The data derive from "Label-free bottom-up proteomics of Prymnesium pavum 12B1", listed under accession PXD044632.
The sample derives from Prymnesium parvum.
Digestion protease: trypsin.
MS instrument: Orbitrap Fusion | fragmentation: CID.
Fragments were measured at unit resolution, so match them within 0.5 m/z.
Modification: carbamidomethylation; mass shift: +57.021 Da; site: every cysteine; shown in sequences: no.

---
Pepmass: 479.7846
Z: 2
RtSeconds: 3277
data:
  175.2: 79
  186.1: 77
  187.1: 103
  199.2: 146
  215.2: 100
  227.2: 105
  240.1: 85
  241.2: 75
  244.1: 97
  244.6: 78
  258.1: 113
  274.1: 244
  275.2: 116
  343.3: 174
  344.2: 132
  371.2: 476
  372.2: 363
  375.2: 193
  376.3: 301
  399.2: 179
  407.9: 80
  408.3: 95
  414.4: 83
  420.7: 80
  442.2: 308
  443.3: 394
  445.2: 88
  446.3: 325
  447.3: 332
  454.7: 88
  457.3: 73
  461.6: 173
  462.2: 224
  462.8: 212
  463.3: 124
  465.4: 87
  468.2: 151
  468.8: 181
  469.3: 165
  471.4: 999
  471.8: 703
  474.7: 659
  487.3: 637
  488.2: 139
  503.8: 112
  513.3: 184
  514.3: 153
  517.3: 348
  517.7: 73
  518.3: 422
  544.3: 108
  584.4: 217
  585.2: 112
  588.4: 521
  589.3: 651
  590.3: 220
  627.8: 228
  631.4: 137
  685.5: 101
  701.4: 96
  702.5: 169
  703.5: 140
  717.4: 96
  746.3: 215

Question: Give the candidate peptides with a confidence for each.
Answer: GSLIAAATVR
Estimated probability: 99%

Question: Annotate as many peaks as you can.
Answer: 175.2 (y1), 274.1 (y2), 375.2 (y3), 446.3 (y4), 517.3 (y5), 588.4 (y6), 701.4 (y7), 407.9 (y8++), 258.1 (b3), 371.2 (b4), 442.2 (b5), 513.3 (b6), 584.4 (b7), 240.1 (b3-H2O), 343.3 (a4), 585.2 (b7 iso1)

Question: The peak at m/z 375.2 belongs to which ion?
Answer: The m/z 375.2 peak is y3, meaning the last 3 residues (TVR), charge 1+.

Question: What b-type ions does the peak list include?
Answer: b3, b4, b5, b6 and b7.

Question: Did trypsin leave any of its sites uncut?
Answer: None.